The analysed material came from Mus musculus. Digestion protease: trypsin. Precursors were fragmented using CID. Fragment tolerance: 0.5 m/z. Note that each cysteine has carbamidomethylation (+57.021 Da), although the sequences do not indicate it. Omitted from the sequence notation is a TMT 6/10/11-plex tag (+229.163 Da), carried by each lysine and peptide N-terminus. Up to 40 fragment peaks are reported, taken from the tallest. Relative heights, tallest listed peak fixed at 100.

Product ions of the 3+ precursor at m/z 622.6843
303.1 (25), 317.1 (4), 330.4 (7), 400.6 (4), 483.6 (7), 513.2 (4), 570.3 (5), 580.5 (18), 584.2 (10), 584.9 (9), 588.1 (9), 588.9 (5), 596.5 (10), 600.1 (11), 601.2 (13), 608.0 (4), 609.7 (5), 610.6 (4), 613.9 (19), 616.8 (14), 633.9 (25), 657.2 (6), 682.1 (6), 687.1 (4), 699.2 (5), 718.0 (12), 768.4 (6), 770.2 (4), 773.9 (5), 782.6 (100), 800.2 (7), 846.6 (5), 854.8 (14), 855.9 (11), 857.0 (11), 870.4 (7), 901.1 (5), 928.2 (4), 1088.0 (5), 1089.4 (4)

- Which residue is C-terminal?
  Arginine (R).

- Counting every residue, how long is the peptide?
  Residue count: 16.

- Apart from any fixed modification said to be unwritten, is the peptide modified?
  Modifications to report: none.

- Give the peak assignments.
  303.1 = y2 | 317.1 = b1 | 330.4 = b4(2+) | 584.2 = b10(2+) | 600.1 = y5 | 616.8 = p-H2O(3+) | 633.9 = b11(2+) | 718.0 = b13(2+) | 770.2 = y7 | 782.6 = b14(2+) | 846.6 = b15(2+)

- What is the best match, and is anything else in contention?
  1. SGERPLGGLAVPAEQR	0.99